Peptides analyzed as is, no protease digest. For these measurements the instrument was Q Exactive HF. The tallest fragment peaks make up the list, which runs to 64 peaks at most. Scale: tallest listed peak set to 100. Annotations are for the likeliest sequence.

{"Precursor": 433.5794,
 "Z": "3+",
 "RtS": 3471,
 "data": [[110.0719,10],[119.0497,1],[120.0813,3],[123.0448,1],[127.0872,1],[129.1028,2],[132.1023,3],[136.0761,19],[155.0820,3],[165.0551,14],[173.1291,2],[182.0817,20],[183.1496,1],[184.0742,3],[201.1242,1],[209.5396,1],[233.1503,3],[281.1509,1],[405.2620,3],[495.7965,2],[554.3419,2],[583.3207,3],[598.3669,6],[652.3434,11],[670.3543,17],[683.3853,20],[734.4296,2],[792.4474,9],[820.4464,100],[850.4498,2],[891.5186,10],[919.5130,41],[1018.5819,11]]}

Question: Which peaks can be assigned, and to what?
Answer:
y1+ +Y 182.0817
y2+ +V 281.1509
b5+ 554.3419
b6+ +E 683.3853
b7+ +H 820.4464
b8+ +V 919.5130
b9+ +V 1018.5819
a7+ 792.4474
a8+ 891.5186
immonium H 110.0719
immonium Y 136.0761

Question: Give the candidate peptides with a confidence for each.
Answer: RQIGVEHVVVY, probability 99%